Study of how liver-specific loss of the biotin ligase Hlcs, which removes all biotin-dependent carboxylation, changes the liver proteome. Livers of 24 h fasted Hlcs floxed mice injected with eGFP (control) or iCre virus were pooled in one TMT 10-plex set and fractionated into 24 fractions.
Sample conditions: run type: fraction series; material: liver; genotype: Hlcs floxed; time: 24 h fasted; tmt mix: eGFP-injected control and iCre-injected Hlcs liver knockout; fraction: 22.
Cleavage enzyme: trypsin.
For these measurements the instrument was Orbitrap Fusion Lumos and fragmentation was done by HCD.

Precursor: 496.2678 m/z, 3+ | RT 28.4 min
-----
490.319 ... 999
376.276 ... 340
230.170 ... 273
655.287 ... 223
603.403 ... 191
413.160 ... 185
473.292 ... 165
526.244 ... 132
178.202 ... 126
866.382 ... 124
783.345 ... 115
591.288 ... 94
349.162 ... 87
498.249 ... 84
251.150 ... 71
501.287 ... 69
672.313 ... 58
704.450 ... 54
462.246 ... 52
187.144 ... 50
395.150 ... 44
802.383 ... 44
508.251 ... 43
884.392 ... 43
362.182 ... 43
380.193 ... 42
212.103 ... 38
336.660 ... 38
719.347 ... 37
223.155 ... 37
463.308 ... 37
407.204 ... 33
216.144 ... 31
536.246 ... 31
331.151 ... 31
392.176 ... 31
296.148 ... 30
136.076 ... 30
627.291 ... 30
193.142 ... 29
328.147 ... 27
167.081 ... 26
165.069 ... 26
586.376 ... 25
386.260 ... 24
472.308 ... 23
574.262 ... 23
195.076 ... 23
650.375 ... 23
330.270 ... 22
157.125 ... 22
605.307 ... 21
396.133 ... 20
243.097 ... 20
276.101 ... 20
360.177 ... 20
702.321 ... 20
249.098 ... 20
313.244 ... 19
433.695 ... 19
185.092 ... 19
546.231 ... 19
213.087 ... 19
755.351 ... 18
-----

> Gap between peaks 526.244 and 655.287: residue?
The spacing of 129.043 matches glutamate (E), whose residue mass is 129.043.

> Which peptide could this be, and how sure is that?
M[Oxidation]QHLEQTLNK[TMT6plex], probability 98%

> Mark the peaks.
y1 +K[TMT6plex] 376.276 | y2 +N 490.319 | y3 +L 603.403 | y4 +T 704.450 | b2 +M[Oxidation]Q 276.101 | b3 +H 413.160 | b4 +L 526.244 | b5 +E 655.287 | b5^2+ 328.147 | b6 +Q 783.345 | b6^2+ 392.176 | b7 +T 884.392 | y2-18 472.308 | y2-17 473.292 | y3-17 586.376 | b2-64 212.103 | b3-64 349.162 | b3-18 395.150 | b3-17 396.133 | b4-64 462.246 | b5-64 591.288 | b6-64 719.347 | b7-18 866.382 | b7-18^2+ 433.695 | a4 498.249 | a5 627.291 | a6 755.351 | internal HL-28 223.155 | internal HL 251.150 | internal HLE-18 362.182 | internal HLE 380.193 | internal QHLE 508.251 | cleaved tag 230.170

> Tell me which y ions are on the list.
y1, y2, y3 and y4.

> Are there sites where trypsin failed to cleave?
None present.

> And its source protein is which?
Alpha-1-antitrypsin 1-2 (Serpina1b, P22599), residues 278 to 287; it is shared, with other genes numbering 2.